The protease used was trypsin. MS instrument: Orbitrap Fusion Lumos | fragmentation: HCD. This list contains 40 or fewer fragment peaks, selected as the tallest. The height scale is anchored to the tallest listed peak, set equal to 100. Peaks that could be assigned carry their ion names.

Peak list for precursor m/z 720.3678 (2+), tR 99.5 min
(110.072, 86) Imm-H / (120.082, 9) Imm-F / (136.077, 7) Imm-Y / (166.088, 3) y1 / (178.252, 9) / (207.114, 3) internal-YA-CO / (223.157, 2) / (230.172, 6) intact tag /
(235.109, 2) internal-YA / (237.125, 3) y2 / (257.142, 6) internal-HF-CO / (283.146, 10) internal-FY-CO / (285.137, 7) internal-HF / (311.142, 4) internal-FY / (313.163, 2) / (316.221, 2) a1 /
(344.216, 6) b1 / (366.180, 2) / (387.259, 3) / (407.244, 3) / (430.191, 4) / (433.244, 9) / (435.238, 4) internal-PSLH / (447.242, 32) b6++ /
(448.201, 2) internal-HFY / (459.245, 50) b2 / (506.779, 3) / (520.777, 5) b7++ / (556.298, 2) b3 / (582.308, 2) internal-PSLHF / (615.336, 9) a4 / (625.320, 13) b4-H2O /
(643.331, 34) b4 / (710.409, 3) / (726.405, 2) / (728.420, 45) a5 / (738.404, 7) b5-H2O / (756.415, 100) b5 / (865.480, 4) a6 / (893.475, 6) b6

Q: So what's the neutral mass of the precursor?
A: Take the m/z, subtract 1.00728, multiply what remains by 2, and you get 1438.721 Da.

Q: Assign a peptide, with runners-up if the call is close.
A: (+229.16)-NDPSLHFYAF (99%)

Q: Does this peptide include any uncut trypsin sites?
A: No.

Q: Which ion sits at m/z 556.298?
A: Identity of m/z 556.298: b3 - the first 3 residues (NDP), charge 1+.

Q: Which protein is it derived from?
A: Putative transcriptional regulator (Dhaf_2591, B8FVA9), residues 77 to 86.